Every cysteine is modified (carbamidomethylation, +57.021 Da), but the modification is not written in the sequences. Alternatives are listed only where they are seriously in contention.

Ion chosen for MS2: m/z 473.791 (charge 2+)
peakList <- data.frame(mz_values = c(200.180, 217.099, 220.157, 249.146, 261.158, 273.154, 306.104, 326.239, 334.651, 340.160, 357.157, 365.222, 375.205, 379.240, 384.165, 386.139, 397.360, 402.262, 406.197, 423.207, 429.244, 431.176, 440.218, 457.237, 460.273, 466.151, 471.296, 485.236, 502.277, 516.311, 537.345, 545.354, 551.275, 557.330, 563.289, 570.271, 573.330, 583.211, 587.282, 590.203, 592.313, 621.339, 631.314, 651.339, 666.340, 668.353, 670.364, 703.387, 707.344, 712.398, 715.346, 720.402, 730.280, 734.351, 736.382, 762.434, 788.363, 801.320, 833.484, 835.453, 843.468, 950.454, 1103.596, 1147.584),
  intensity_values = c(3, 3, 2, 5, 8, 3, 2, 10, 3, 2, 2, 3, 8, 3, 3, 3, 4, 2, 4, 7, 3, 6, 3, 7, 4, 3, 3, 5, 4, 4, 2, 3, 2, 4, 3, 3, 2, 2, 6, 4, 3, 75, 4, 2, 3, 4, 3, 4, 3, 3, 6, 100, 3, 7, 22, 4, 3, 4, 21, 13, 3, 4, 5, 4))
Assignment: ILVFVNNK
How sure: confident
Other possibilities: none close
Calculated mass: 945.5648 Da; Source protein: ATP-dependent RNA helicase RhlE (SAMN05444388_105196, A0A1M5P2R2); Protein positions: 246-253; Observed mass: 945.567 Da
Annotation:
  261.158 y2
  326.239 b3
  375.205 y3
  457.237 y4-NH3
  621.339 y5
  703.387 y6-NH3
  720.402 y6
  833.484 y7

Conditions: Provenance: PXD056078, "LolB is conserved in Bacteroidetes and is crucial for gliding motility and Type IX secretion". The sample originates from Flavobacterium johnsoniae. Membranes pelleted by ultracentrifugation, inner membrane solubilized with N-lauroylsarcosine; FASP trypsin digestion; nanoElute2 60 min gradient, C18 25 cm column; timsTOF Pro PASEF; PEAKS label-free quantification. The enzyme used for digestion was trypsin. Which instrument? timsTOF Pro.